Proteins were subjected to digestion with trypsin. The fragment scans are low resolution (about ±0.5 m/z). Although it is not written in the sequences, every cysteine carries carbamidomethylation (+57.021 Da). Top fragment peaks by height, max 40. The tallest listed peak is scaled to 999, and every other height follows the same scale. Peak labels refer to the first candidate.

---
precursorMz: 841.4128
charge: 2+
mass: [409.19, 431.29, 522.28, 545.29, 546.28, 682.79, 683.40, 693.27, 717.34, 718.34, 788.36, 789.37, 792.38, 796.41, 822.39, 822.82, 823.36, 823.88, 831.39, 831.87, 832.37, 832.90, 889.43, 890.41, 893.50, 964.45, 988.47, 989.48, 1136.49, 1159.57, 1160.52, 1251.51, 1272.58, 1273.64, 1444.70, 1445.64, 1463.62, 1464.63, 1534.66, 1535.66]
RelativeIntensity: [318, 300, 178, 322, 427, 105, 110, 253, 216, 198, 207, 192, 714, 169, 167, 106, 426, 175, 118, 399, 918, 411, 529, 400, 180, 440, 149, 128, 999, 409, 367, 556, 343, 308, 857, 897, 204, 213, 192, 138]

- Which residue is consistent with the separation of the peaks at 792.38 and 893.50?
  The separation is 101.12, consistent with threonine (T) at residue mass 101.05.

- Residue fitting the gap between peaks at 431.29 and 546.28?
  Gap: 114.99 | Match: aspartate (D) | Residue mass: 115.03

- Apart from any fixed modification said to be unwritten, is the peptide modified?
  No modification to report.

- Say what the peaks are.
  431.29,y4
546.28,y5
718.34,y7
789.37,y8
890.41,y9
989.48,y10
1160.52,y12
1273.64,y13
1445.64,y15
409.19,b4
522.28,b5
693.27,b7
792.38,b8
893.50,b9
964.45,b10
1136.49,b12
1251.51,b13
683.40,b14++
1464.63,b15
832.37,prec-H2O++

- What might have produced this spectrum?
  HVGDLGNVTAGDDNVAK
Reliability: 99%

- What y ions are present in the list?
  y4, y5, y7, y8, y9, y10, y12, y13 and y15.